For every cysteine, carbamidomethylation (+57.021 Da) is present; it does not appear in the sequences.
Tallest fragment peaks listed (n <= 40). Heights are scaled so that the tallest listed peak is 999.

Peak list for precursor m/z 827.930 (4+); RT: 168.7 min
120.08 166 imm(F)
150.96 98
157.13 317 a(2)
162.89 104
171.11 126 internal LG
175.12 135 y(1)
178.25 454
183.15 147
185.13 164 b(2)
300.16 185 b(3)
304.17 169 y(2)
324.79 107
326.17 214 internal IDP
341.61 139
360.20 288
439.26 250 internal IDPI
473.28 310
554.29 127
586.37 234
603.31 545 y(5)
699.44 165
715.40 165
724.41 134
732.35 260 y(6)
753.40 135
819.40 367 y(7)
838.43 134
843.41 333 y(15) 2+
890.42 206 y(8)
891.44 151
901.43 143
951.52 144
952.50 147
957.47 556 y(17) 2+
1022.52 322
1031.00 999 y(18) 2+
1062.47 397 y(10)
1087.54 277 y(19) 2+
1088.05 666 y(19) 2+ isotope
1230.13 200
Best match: AIDPIIDLGNLLFIDREPIQGDASEGLEER, 0.90
Modified residues: none
Explained intensity: 62%
Backbone bonds with an ion: 13 of 29
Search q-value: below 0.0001
Taxon: Caenorhabditis elegans
Residues the ladder does not order: A1-I2, P4-L11, I14-D15, R16-Q20, G21-D22, G26-E28

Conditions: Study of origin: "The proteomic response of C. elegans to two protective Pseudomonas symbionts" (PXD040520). Organism of origin: Caenorhabditis elegans. The sample: material: whole body; genotype: wild type; treatment: Pseudomonas lurida MYb11; time: 12 h post L4 (young adult); medium: peptone-free medium plates. The protease used was trypsin. Fragmentation: HCD; instrument: Orbitrap Fusion Lumos.